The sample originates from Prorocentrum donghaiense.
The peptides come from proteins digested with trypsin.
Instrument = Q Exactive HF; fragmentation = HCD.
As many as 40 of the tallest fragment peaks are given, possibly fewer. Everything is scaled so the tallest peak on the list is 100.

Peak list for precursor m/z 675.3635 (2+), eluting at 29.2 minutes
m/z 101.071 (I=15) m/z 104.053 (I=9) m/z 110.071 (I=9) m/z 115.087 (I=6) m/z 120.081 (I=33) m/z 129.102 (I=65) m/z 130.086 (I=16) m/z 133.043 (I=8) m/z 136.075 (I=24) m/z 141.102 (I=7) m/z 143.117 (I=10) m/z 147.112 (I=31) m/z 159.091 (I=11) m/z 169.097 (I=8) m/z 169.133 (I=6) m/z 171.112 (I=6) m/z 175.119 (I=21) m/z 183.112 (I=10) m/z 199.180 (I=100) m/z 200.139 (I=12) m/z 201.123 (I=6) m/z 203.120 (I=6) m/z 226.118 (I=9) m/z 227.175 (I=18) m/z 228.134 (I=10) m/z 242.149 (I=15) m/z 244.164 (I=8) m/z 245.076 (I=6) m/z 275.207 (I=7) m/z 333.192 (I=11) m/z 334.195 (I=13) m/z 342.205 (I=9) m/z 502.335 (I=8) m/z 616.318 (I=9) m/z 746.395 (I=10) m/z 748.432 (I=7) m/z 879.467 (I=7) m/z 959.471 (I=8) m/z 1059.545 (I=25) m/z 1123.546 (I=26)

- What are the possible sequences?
  LIDEMM[Oxidation]VNLKK
Estimated probability: 0.90
Lower-ranked matches: LIDEM[Oxidation]MVNLKK [0.10]
The peaks do not settle the modification site.

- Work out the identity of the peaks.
    104.053 imm. M
  129.102 y1-H2O
  130.086 y1-NH3
  147.112 y1
  199.180 a2
  227.175 b2
  275.207 y2
  342.205 b3
  502.335 y4
  748.432 y6
  879.467 y7
  1059.545 y9-CH4SO
  1123.546 y9

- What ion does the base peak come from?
  What appears at m/z 199.180 is a2, namely the first 2 residues (LI), charge 1+, minus CO.

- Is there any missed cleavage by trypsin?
  Missed cleavages: 1; C-terminal to K10.